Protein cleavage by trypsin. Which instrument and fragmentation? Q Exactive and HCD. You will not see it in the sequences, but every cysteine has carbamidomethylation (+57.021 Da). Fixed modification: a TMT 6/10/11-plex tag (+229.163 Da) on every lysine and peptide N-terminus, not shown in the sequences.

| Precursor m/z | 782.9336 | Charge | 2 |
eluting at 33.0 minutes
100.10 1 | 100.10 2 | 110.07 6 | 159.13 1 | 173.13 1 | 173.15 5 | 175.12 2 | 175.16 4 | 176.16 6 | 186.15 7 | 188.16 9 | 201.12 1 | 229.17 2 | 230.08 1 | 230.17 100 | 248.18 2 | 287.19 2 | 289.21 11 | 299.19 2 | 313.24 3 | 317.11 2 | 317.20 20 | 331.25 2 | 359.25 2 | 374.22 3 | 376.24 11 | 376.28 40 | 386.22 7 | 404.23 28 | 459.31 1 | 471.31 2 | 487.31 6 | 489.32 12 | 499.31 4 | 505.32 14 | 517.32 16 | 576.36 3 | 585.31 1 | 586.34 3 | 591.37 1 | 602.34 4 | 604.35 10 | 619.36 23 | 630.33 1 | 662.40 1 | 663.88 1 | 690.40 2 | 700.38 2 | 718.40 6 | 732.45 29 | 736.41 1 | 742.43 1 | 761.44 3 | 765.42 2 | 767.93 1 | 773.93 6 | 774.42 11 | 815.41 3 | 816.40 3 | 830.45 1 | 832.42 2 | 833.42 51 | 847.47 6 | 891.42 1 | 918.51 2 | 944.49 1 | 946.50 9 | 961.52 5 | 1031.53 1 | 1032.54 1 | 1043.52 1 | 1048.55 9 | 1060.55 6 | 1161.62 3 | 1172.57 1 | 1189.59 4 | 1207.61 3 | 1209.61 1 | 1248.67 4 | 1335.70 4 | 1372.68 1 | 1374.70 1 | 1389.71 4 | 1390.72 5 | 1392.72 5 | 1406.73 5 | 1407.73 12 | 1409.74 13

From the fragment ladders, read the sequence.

From precursor m/z 782.9336 and charge 2+, the neutral mass comes to 1563.853 Da.

y series, reading in from the C-terminus, initial value water plus a proton (19.018):
y1 376.28: +357.26 = K(+229.16)
y2 505.32: +129.04 = E
y3 619.36: +114.04 = N
y4 732.45: +113.09 = L/I
y5 847.47: +115.02 = D
y6 961.52: +114.05 = N
y7 1048.55: +87.03 = S
y9 1248.67: +200.12 = a gap (could be L/I + S, or T + V, in either order)
From: last y ion; to: whole peptide (MH+); difference: 316.19 = S with the terminal +229.16

We read the b series from the N-terminus, starting from a proton (1.007):
b1 317.20: +316.19 = S with the terminal +229.16
b2 404.23: +87.03 = S
b3 517.32: +113.09 = L/I
b4 604.35: +87.03 = S
b5 718.40: +114.05 = N
b6 833.42: +115.02 = D
b7 946.50: +113.08 = L/I
b8 1060.55: +114.05 = N
b9 1189.59: +129.04 = E
MH+ less water exceeds the last b ion by 357.26, corresponding to K(+229.16)

Match = SSLSNDINEK, mass (calc.) = 1563.851 Da. The masses do not tell L from I, so that choice is not read from the ladders.

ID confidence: very strong
Interpreted peaks: 173.13 int(SL-CO) | 201.12 int(SL) | 230.08 int(ND) | 230.17 tag ion | 289.21 a1 | 317.11 int(SND) | 317.20 b1 | 359.25 y1-NH3 | 376.24 a2 | 376.28 y1 | 386.22 b2-H2O | 404.23 b2 | 487.31 y2-H2O | 489.32 a3 | 499.31 b3-H2O | 505.32 y2 | 517.32 b3 | 576.36 a4 | 586.34 b4-H2O | 602.34 y3-NH3 | 604.35 b4 | 619.36 y3 | 690.40 a5 | 700.38 b5-H2O | 718.40 b5 | 732.45 y4 | 773.93 prec-H2O++ | 774.42 prec-NH3++ | 815.41 b6-H2O | 816.40 b6-NH3 | 830.45 y5-NH3 | 833.42 b6 | 847.47 y5 | 918.51 a7 | 944.49 y6-NH3 | 946.50 b7 | 961.52 y6 | 1031.53 y7-NH3 | 1043.52 b8-NH3 | 1048.55 y7 | 1060.55 b8 | 1172.57 b9-NH3 | 1189.59 b9 | 1248.67 y9